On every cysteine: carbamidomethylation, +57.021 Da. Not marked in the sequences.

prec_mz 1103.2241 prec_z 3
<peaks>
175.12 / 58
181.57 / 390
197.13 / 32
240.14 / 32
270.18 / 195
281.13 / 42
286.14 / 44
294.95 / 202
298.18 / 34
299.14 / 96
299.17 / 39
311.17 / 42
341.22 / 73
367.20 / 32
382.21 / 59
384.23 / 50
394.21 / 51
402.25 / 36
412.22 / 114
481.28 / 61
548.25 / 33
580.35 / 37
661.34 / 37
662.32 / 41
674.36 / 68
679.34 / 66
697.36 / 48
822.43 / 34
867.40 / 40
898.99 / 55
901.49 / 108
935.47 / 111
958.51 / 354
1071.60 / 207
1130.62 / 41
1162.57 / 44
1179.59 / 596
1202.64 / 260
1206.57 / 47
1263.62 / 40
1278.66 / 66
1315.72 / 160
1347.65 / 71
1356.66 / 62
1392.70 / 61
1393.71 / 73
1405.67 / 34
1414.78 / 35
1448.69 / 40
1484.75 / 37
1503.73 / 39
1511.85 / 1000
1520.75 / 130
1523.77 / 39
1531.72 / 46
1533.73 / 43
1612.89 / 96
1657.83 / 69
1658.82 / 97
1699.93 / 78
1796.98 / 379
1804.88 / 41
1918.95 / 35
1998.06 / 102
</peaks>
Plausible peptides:
- VK(+42.01)AGTVWINTYNNFHQNVPFGGFGQSGIGR, good, 90%
Modified residues: acetylation on K2
Formula: C151H219N43O42
Monoisotopic mass: 3306.6323 Da
Error: +5.5 ppm
From protein: Aldehyde dehydrogenase 5, mitochondrial (ALD5, P40047)
Residues: 466-495
Species: Saccharomyces cerevisiae
Neutral mass: 3306.650 Da
Stretches of unproven order: V1-K2, G4-N12, P19-F20, G21-F23, G24-S26, G27-G29
Interpreted peaks:
y12+	1179.59
b2+	270.18
y15+	1520.75
y10+	935.47
y16+ iso1	1658.82
b3+	341.22
y14+ iso1	1393.71
y16+	1657.83
y7+	674.36
y13+	1278.66
b5-H2O+	481.28
y14+	1392.70
y1+	175.12
y12-NH3+	1162.57
NVP internal	311.17
y17+	1804.88
K(+42.01)AG internal	299.17
b6-H2O+	580.35
y4+	402.25
y18+	1918.95

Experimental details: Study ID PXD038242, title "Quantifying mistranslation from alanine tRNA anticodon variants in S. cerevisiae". organism=Saccharomyces cerevisiae. Proteolytic enzyme: trypsin. Which instrument and fragmentation? Orbitrap Eclipse and HCD.